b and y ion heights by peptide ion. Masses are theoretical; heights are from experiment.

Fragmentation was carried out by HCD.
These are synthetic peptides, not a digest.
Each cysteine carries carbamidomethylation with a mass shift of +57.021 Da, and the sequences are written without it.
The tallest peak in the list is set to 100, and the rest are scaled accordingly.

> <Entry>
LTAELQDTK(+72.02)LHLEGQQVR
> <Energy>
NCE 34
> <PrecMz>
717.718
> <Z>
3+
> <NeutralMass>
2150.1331
ProductMz	height [%]	Annotation
966.512	100	y_8
829.453	58	y_7
1079.596	47	y_9
868.968	46	y_14++
716.369	46	y_6
587.326	38	y_5
748.397	38	y_12++
812.426	34	y_13++
969.008	33	y_16++
690.883	32	y_11++
175.119	32	y_1
215.139	32	b_2
933.489	20	y_15++
483.759	18	y_8++
415.219	17	b_4
1495.786	16	y_12
1019.532	13	y_17++
1279.712	11	y_10
640.359	11	y_10++
1380.759	11	y_11
540.301	7	y_9++
402.246	7	y_3
1623.845	5	y_13
274.187	5	y_2
286.176	4	b_3
528.303	2	b_5
1322.695	1	b_11
1072.552	1	b_9
530.305	1	y_4

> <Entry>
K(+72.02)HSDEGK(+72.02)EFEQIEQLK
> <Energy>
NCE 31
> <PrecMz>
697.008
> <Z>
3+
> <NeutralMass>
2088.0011
ProductMz	height [%]	Annotation
147.113	100	y_1
926.421	59	b_7
1034.552	58	y_8
630.382	55	y_5
338.182	54	b_2
1055.464	51	b_8
517.298	41	y_4
669.284	39	b_5
260.197	35	y_2
666.291	34	b_10++
758.441	25	y_6
726.305	24	b_6
463.714	21	b_7++
540.241	19	b_4
1202.532	18	b_9
887.483	18	y_7
388.255	17	y_3
315.695	16	y_5++
1163.594	14	y_9
582.301	14	y_9++
528.236	14	b_8++
444.245	10	y_7++
1331.575	5	b_10
682.359	3	y_10++
730.320	2	b_11++

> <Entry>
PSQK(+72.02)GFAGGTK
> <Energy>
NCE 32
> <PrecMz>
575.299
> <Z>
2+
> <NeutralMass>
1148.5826
ProductMz	height [%]	Annotation
147.113	100	y_1
837.446	80	y_8
1052.537	78	y_10
637.330	62	y_7
362.203	51	y_4
185.092	40	b_2
313.151	30	b_3
965.505	28	y_9
433.241	26	y_5
513.267	23	b_4
305.182	23	y_3
483.256	18	y_9++
419.227	13	y_8++
248.160	13	y_2
580.309	13	y_6
788.394	11	b_7
526.772	9	y_10++
394.701	4	b_7++
845.415	4	b_8
423.211	2	b_8++